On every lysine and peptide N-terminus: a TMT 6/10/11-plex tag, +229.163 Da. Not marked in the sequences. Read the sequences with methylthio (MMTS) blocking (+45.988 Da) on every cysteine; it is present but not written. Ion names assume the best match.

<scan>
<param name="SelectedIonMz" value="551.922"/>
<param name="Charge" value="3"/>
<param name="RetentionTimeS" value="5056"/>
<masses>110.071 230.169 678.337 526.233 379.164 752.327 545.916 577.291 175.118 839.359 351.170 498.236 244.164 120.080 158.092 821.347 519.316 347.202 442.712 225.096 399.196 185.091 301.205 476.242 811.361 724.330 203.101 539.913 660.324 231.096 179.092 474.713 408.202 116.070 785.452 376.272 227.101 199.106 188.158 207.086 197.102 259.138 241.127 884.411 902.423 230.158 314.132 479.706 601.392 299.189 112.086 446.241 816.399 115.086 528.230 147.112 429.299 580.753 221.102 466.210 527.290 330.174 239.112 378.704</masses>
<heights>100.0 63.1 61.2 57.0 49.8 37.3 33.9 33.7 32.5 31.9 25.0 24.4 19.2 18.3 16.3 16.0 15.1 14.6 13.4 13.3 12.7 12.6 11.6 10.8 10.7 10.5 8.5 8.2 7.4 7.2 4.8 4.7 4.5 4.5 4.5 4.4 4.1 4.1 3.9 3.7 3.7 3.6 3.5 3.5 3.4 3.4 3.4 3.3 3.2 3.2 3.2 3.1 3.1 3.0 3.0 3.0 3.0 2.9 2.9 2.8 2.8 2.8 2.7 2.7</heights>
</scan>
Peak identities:
175.118 → y1
347.202 → y3
476.242 → y4
577.291 → y5
678.337 → y6
408.202 → y7^2
902.423 → y8
379.164 → b1
526.233 → b2
752.327 → b4
839.359 → b5
158.092 → y1-NH3
259.138 → y2-NH3
330.174 → y3-NH3
660.324 → y6-H2O
399.196 → y7-H2O^2
884.411 → y8-H2O
442.712 → y8-H2O^2
821.347 → b5-H2O
479.706 → b6-H2O^2
580.753 → b8-H2O^2
351.170 → a1
498.236 → a2
724.330 → a4
811.361 → a5
545.916 → prec-H2O^3
185.091 → internal TT-H2O
197.102 → internal SH-CO
199.106 → internal PE-CO
203.101 → internal TT
207.086 → internal SH-H2O
221.102 → internal HT-H2O
225.096 → internal SH
227.101 → internal PE
231.096 → internal TE
239.112 → internal HT
314.132 → internal PES
110.071 → Imm-H
112.086 → Imm-R-NH3
120.080 → Imm-F
230.169 → tag ion
Plausible peptides:
1) CFPESHTTEATR (0.99)
Mods: only the fixed ones
Calculated monoisotopic mass: 1652.7490 Da
Intensity explained: 87%
Order not fixed by the main ion series: P3-E4, A10-T11

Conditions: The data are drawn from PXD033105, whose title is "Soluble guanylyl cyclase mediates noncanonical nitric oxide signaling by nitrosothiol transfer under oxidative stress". Species in the dataset: Mus musculus and Rattus norvegicus. Proteolysis was carried out with trypsin. Instrument for these spectra: Q Exactive HF.